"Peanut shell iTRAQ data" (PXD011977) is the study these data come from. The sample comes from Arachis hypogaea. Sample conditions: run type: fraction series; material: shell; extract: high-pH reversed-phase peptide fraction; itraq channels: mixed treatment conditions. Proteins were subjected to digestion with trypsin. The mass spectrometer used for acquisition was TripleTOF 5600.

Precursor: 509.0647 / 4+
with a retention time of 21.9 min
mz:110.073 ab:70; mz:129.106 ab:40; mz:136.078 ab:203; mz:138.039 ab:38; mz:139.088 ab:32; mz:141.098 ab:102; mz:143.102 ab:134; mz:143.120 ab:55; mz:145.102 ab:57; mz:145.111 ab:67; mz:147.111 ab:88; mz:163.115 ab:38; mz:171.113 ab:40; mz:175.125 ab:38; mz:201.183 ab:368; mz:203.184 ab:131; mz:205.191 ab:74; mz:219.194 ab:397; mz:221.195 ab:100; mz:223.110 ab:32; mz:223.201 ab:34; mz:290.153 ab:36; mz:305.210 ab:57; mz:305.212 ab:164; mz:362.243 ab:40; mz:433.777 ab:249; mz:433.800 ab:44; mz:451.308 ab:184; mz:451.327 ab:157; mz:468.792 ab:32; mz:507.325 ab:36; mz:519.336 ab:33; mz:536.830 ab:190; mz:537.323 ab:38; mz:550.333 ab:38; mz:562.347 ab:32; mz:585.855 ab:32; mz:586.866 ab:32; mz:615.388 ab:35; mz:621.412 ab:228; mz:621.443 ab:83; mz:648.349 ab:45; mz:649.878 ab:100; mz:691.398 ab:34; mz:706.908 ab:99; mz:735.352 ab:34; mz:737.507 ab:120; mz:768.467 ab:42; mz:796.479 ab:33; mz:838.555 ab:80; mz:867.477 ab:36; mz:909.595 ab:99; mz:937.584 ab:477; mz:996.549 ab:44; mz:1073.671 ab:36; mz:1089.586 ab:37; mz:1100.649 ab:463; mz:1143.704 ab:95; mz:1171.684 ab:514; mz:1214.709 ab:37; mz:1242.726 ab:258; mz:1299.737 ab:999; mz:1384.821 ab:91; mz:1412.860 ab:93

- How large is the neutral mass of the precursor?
  2032.230 Da. Working: subtract the proton mass 1.00728 from the m/z, then multiply by 4.

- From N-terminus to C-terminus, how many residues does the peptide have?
  A total of 11 residues.

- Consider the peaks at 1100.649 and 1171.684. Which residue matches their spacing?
  The distance between the peaks is 71.035, which fits the residue mass of alanine (A), 71.037.

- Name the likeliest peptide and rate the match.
  [iTRAQ8plex]-K[iTRAQ8plex]EAYAAGLLGK[iTRAQ8plex]
Probability correct: 0.99
Close rivals: none found

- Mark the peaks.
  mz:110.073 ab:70 [none]; mz:129.106 ab:40 [none]; mz:136.078 ab:203 [imm. Y]; mz:138.039 ab:38 [none]; mz:139.088 ab:32 [none]; mz:141.098 ab:102 [none]; mz:143.102 ab:134 [none]; mz:143.120 ab:55 [none]; mz:145.102 ab:57 [none]; mz:145.111 ab:67 [none]; mz:147.111 ab:88 [none]; mz:163.115 ab:38 [none]; mz:171.113 ab:40 [int GL]; mz:175.125 ab:38 [none]; mz:201.183 ab:368 [none]; mz:203.184 ab:131 [none]; mz:205.191 ab:74 [none]; mz:219.194 ab:397 [none]; mz:221.195 ab:100 [none]; mz:223.110 ab:32 [none]; mz:223.201 ab:34 [none]; mz:290.153 ab:36 [none]; mz:305.210 ab:57 [tag ion]; mz:305.212 ab:164 [none]; mz:362.243 ab:40 [none]; mz:433.777 ab:249 [b2++]; mz:433.800 ab:44 [none]; mz:451.308 ab:184 [y1]; mz:451.327 ab:157 [none]; mz:468.792 ab:32 [none]; mz:507.325 ab:36 [none]; mz:519.336 ab:33 [none]; mz:536.830 ab:190 [none]; mz:537.323 ab:38 [none]; mz:550.333 ab:38 [none]; mz:562.347 ab:32 [none]; mz:585.855 ab:32 [none]; mz:586.866 ab:32 [none]; mz:615.388 ab:35 [none]; mz:621.412 ab:228 [y3]; mz:621.443 ab:83 [none]; mz:648.349 ab:45 [none]; mz:649.878 ab:100 [none]; mz:691.398 ab:34 [none]; mz:706.908 ab:99 [b8++]; mz:735.352 ab:34 [none]; mz:737.507 ab:120 [b1]; mz:768.467 ab:42 [none]; mz:796.479 ab:33 [none]; mz:838.555 ab:80 [a2]; mz:867.477 ab:36 [none]; mz:909.595 ab:99 [a3]; mz:937.584 ab:477 [b3]; mz:996.549 ab:44 [none]; mz:1073.671 ab:36 [none]; mz:1089.586 ab:37 [none]; mz:1100.649 ab:463 [b4]; mz:1143.704 ab:95 [none]; mz:1171.684 ab:514 [b5]; mz:1214.709 ab:37 [none]; mz:1242.726 ab:258 [b6]; mz:1299.737 ab:999 [b7]; mz:1384.821 ab:91 [none]; mz:1412.860 ab:93 [none]

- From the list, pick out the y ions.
  y1 and y3.

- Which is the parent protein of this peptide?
  NADH dehydrogenase [ubiquinone] flavoprotein 1, mitochondrial (DS421_19g659390, A0A6B9VDM5), residues 194 to 204.

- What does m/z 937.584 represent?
  The ion b3 accounts for m/z 937.584: the first 3 residues (KEA), charge 1+.